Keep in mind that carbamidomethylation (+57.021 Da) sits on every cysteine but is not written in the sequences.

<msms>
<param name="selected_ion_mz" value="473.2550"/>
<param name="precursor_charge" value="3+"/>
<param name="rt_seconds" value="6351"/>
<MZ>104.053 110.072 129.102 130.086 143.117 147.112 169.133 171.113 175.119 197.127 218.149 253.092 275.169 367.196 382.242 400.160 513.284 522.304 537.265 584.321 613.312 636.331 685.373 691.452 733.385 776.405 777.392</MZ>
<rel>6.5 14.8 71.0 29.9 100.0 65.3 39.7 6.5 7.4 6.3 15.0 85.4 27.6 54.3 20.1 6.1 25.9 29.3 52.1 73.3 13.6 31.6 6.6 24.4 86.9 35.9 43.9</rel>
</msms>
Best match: KGVPMATPVFDGAK (confidence 0.99)
Mods: none
Formula: C64H104N16O18S
Monoisotopic mass: 1416.7435 Da
Explained intensity: 62%
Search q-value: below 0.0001
Protein match: DNA-directed RNA polymerase subunit beta (rpoB, Q88QP2)
Position in protein: 1193-1206
Protein's organism: Pseudomonas putida
Neutral mass: 1416.743 Da
Order taken from the database: K1-P4, F10-D11
Explained peaks:
M immonium	104.053
y1-H2O	129.102
y1-NH3	130.086
y1	147.112
int(VP-CO)	169.133
int(VP)	197.127
y2	218.149
y3	275.169
y7^2	367.196
b4	382.242
b5	513.284
y5	537.265
b6	584.321
y6	636.331
b7	685.373
y7	733.385

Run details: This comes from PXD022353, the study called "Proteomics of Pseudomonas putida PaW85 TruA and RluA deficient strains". The specimen is from Pseudomonas putida KT2440. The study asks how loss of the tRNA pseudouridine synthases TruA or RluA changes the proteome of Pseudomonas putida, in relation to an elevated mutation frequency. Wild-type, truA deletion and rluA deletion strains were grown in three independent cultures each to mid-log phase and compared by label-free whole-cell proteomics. Recorded for this sample: strain: PaW85 (KT2440 isogenic); material: whole cells; genotype: truA deletion; medium: M9 glucose + casamino acids; time: mid-log phase. Protease for the digest: trypsin. The data come from LTQ Orbitrap XL.